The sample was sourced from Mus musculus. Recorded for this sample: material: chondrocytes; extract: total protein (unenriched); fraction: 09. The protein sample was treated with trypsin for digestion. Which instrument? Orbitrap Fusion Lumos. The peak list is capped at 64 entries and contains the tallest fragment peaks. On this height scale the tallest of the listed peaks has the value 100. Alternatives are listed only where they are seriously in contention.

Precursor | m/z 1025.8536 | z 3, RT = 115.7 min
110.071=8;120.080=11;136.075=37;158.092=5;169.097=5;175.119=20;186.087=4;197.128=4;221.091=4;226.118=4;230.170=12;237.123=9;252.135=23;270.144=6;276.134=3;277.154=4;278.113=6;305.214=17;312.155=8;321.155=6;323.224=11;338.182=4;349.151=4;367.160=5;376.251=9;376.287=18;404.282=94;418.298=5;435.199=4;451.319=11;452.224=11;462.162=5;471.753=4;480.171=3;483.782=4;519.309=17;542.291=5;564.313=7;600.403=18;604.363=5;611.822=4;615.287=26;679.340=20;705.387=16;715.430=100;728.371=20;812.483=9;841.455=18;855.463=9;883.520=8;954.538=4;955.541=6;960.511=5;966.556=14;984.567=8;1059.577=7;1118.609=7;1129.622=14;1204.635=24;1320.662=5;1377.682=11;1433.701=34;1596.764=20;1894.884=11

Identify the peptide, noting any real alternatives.
- [+304.2071]-VPVDPATYGQFYGGDSYIILYNYR, 0.99

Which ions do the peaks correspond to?
120.080 Imm-F, 136.075 Imm-Y, 158.092 y1-NH3, 169.097 int PA, 175.119 y1, 186.087 int GQ, 197.128 int PV, 221.091 int YG, 252.135 int PAT-H2O, 270.144 int PAT, 276.134 int QF, 277.154 int YI, 278.113 int YN, 305.214 tag ion, 312.155 int PVD, 321.155 y2-NH3, 338.182 y2, 349.151 int YGQ, 376.287 a1, 404.282 b1, 435.199 y3-NH3, 452.224 y3, 600.403 b3, 615.287 y4, 715.430 b4, 728.371 y5, 812.483 b5, 841.455 y6, 883.520 b6, 954.538 y7, 966.556 b7-H2O, 984.567 b7, 1129.622 b8-H2O, 1433.701 y12, 1596.764 y13

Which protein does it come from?
Gelsolin (Gsn, P13020), residues 456 to 479; the same sequence is also encoded elsewhere (other genes: 1).

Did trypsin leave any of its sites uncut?
None.